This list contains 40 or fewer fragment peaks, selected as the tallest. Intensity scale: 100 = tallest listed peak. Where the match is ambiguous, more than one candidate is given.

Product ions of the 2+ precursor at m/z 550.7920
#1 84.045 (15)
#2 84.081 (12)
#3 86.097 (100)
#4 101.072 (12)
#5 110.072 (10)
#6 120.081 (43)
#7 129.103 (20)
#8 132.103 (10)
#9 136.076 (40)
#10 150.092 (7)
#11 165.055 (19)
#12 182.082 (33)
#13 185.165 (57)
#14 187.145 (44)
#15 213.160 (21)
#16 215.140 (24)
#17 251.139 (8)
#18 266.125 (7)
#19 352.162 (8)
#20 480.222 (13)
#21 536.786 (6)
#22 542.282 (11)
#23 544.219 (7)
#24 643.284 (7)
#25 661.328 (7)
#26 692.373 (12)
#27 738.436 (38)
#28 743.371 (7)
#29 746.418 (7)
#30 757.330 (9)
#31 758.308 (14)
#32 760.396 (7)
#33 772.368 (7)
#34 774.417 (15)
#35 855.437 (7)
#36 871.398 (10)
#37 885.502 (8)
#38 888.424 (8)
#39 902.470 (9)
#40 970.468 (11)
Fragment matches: 132.103 (y1 +I), 888.424 (y7), 213.160 (b2 +VL), 692.373 (b6), 855.437 (b7 +Y), 871.398 (y7-NH3), 185.165 (a2), 542.282 (prec-NH3²⁺), 266.125 (HQ internal), 352.162 (VDH internal), 480.222 (VDHQ internal), 544.219 (DHQY internal), 84.045 (immonium Q-NH3), 86.097 (immonium L/I), 101.072 (immonium Q), 110.072 (immonium H), 136.076 (immonium Y)
Peptide candidates:
1) VLVDHQYNI [almost certain, 98%]
Formula: C50H77N13O15 | Calculated monoisotopic mass: 1099.5662 Da | Share of listed intensity explained: 49% | Bond coverage: 4 of 8 | Protein match: Tubulin--tyrosine ligase (TTL, Q8NG68) | Protein positions: 205-213 | Precursor neutral mass: 1099.569 Da

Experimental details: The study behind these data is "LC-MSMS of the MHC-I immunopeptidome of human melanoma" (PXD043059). Sample origin: Homo sapiens. Conditions of this sample: extract: MHC class I immunoprecipitated peptides. No protease step here; the peptides were measured undigested. For these measurements the instrument was orbitrap.